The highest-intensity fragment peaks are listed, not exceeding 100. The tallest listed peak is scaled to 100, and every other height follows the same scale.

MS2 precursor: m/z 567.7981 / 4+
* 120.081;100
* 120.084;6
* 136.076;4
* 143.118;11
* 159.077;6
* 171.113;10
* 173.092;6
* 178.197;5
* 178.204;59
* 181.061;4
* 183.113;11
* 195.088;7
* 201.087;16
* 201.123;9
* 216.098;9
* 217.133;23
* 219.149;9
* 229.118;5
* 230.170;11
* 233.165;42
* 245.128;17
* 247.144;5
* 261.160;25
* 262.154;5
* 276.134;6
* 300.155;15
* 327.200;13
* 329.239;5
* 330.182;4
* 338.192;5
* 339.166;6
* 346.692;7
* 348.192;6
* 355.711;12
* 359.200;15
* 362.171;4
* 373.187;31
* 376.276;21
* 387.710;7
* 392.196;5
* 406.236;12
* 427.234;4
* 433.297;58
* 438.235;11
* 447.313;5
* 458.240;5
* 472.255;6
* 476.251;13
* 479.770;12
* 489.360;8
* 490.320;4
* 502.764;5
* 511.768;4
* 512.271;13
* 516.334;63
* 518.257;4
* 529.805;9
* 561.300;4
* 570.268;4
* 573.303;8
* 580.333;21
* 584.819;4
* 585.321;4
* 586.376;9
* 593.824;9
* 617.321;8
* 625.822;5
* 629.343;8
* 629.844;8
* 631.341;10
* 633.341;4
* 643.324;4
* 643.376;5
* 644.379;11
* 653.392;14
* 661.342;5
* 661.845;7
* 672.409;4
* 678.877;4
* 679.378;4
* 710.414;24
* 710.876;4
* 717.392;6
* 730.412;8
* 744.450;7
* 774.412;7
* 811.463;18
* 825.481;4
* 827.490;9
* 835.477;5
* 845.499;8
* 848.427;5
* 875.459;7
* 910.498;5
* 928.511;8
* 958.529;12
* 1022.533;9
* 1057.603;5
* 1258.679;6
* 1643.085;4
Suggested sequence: FLSQPFQVAEVFTGHM(ox)GK(tmt) (confidence 99%)
Elemental formula: C102[13C]4H159N24[15N]O28S
Monoisotopic mass: 2267.1612 Da
Intensity explained: 61%
Backbone bonds with an ion: 15 of 17
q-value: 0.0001
Protein: ATP synthase F(1) complex catalytic subunit beta, mitochondrial (Atp5f1b, P56480)
Order taken from the database: F1-L2, F6-Q7
Interpreted peaks: 120.081 is imm F, 230.170 is intact tag, 233.165 is a2+, 261.160 is b2+, 300.155 is internal VAE, 327.200 is y4-CH4SO++, 330.182 is b3-H2O+, 348.192 is b3+, 355.711 is y5-CH4SO++, 359.200 is y4++, 373.187 is internal QPF, 376.276 is y1+, 387.710 is y5++, 406.236 is y6-CH4SO++, 433.297 is y2+, 438.235 is y6++, 458.240 is b4-H2O+, 472.255 is internal PFQV, 476.251 is b4+, 479.770 is y7-CH4SO++, 502.764 is y7-H2O++, 511.768 is y7++, 516.334 is y3-CH4SO+, 561.300 is y8++, 573.303 is b5+, 580.333 is y3+, 593.824 is y9-CH4SO++, 625.822 is y9++, 629.343 is y10-CH4SO++, 629.844 is y10-CH4SO++ isotope, 653.392 is y4-CH4SO+, 661.342 is y10++, 661.845 is y10++ isotope, 678.877 is y11-CH4SO++, 679.378 is y11-CH4SO++ isotope, 710.414 is y5-CH4SO+, 710.876 is y11++, 717.392 is y4+, 774.412 is y5+, 811.463 is y6-CH4SO+, 848.427 is b7+, 875.459 is y6+, 958.529 is y7-CH4SO+, 1022.533 is y7+, 1057.603 is y8-CH4SO+

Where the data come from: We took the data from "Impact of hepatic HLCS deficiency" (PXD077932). Sampled organism(s): Mus musculus. Conditions of this sample: run type: fraction series; material: liver; genotype: Hlcs floxed; time: 24 h fasted; tmt mix: eGFP-injected control and iCre-injected Hlcs liver knockout; fraction: 10. The protease here was trypsin. Instrument: Orbitrap Fusion Lumos, HCD.